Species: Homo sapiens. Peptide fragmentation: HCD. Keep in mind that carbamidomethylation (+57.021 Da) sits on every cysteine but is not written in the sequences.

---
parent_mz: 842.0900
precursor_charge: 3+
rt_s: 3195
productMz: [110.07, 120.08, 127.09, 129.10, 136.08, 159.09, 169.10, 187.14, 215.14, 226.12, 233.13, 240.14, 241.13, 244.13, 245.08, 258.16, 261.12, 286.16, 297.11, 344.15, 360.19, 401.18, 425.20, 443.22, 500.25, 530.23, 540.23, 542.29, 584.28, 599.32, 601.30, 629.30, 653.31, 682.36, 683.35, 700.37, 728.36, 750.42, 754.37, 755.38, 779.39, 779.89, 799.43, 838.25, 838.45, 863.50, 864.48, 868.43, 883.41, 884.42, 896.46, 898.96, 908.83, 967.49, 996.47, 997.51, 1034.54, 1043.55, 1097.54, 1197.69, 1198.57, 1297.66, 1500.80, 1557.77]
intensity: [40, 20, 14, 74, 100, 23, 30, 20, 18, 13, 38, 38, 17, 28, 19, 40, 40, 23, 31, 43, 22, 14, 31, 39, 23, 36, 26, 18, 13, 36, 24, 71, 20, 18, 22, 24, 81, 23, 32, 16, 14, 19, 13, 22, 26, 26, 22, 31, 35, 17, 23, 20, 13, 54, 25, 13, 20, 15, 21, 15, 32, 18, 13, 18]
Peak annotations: 297.11 is y2 | 425.20 is y3 | 540.23 is y4 | 653.31 is y5 | 754.37 is y6 | 883.41 is y7 | 1097.54 is y9 | 1297.66 is y11 | 1557.77 is y13 | 779.39 is y13^2 | 898.96 is y16^2 | 286.16 is b2 | 401.18 is b3 | 530.23 is b4 | 629.30 is b5 | 728.36 is b6 | 896.46 is b8 | 967.49 is b9 | 258.16 is a2 | 601.30 is a5 | 700.37 is a6 | 169.10 is int PA | 187.14 is int TL-CO | 215.14 is int TL | 233.13 is int PY-CO | 240.14 is int PAA | 244.13 is int DK | 245.08 is int DE | 261.12 is int PY | 344.15 is int VDE | 360.19 is int PYV | 443.22 is int VDEV | 500.25 is int PAAPY | 599.32 is int PAAPYV | 136.08 is imm. Y | 159.09 is imm. W | 779.89 is y13^2 iso1
Sequence: WVDEVVPAAPYVTTLETLDKYN[Deamidated]
Estimated confidence: 99%
PTMs: deamidation on N22; Chemical formula: C117H174N24O38; Calculated mass: 2523.2421 Da; Precursor mass error: +2.4 ppm; Explained intensity: 67%; Cleavages seen: 15 of 21; Species: Homo sapiens; Observed mass: 2523.248 Da; Residues the ladder does not order: W1-V2, P7-A8, P10-Y11, V12-T13, T14-L15, Y21-N22